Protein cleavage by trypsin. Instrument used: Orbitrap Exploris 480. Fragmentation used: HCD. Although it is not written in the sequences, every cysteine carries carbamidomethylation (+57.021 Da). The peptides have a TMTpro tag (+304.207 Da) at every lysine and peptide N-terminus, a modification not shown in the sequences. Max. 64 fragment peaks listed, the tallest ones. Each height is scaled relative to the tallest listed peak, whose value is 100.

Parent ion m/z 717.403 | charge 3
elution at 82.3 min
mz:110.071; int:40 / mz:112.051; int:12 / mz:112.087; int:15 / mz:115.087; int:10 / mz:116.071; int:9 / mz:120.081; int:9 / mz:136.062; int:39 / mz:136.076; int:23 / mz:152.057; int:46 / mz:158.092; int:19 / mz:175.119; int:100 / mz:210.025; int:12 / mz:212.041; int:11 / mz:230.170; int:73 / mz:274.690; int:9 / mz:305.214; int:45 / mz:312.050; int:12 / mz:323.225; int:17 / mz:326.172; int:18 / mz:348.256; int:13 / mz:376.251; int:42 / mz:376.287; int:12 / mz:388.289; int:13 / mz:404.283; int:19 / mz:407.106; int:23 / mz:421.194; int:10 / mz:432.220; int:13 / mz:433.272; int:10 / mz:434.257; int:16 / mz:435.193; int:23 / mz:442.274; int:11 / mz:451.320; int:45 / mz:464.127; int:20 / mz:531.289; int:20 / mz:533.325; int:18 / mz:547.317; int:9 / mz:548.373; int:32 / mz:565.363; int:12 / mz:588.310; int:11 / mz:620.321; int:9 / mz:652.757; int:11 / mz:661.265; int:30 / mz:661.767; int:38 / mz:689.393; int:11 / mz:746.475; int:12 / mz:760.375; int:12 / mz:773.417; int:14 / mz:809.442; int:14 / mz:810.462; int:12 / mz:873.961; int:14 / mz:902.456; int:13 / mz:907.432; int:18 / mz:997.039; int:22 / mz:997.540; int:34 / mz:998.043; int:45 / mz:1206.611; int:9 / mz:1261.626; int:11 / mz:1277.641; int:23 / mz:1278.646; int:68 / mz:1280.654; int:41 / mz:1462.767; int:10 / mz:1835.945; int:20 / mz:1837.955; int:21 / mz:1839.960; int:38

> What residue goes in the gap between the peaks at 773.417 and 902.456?
For a gap of 129.039, the match is glutamate (E), with residue mass 129.043.

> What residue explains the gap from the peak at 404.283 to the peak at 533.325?
Gap: 129.042 | Match: glutamate (E) | Residue mass: 129.043

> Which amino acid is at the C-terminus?
Arginine, R.

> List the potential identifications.
1. VEGPKEELEVAGER - 0.99

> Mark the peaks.
  175.119 y1
  305.214 tag ion
  531.289 y5
  158.092 y1-17
  404.283 b1
  533.325 b2
  112.087 Imm-R-17
  809.442 y12^2
  873.961 y13^2
  773.417 y7
  432.220 y4
  902.456 y8
  376.287 a1
  810.462 b9^2
  689.393 b7^2

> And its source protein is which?
ETS domain-containing protein Elk-1 (ELK1, P19419), residues 250 to 263.